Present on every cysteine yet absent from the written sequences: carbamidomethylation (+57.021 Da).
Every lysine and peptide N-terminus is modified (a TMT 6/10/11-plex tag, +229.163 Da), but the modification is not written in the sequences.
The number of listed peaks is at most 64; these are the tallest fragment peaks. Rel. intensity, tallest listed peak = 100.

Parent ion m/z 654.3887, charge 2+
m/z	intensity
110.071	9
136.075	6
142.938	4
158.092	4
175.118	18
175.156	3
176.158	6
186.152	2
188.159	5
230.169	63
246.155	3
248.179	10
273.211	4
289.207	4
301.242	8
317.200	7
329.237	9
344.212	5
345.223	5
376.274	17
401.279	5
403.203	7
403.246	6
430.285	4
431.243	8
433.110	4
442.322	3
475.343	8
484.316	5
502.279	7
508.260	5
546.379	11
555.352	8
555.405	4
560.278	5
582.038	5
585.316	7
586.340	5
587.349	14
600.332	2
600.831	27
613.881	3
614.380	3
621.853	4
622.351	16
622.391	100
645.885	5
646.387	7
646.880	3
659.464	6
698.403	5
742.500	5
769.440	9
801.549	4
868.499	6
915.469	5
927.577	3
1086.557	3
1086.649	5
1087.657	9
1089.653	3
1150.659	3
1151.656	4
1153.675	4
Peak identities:
230.17 tag ion
289.21 a1
317.20 b1
376.27 y1
403.25 a2
431.24 b2
475.34 y2
502.28 b3
546.38 y3
585.32 b4-64
622.39 prec-64^2
659.46 y4
698.40 b5-64
742.50 y5-64
769.44 b6-64
868.50 b7-64
915.47 b7-17
927.58 y7-64
Putative peptide: SNAM[Oxidation]LAVK
Probability correct: 0.90
Elemental formula: C51[13C]8H104N12[15N]2O16S; Calculated monoisotopic mass: 1306.7685 Da; Precursor error: -4.3 ppm; Explained intensity: 50%; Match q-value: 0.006; Order not fixed by the main ion series: none

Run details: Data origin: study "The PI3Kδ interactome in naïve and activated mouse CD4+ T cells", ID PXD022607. Origin (species): Mus musculus. Protease for the digest: trypsin. Data were collected with HCD fragmentation on Q Exactive Plus.